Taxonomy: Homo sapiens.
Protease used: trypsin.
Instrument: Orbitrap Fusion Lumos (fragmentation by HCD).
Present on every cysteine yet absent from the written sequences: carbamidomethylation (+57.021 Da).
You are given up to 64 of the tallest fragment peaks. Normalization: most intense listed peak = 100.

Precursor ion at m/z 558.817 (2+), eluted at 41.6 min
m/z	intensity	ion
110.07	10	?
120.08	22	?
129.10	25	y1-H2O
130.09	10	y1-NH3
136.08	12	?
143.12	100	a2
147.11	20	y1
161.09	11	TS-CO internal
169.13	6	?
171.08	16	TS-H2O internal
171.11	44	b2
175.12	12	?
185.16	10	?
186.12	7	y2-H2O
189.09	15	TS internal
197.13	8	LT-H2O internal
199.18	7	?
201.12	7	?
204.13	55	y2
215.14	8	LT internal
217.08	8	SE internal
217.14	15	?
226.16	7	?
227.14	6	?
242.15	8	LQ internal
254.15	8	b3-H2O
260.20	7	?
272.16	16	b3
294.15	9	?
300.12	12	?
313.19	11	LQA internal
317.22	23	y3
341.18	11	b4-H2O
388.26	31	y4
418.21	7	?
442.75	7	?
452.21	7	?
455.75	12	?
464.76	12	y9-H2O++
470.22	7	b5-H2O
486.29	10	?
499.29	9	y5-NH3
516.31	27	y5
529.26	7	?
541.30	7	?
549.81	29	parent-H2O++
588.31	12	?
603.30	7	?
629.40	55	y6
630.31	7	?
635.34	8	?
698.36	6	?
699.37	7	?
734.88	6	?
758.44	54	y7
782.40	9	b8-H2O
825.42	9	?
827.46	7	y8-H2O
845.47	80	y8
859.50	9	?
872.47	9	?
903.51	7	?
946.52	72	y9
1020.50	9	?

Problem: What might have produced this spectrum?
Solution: GLTSELQALGK [almost certain, 99%]

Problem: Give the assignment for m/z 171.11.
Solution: The ion observed at m/z 171.11 is b2. It represents the first 2 residues (GL), charge 1+.

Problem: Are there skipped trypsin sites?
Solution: No site was missed.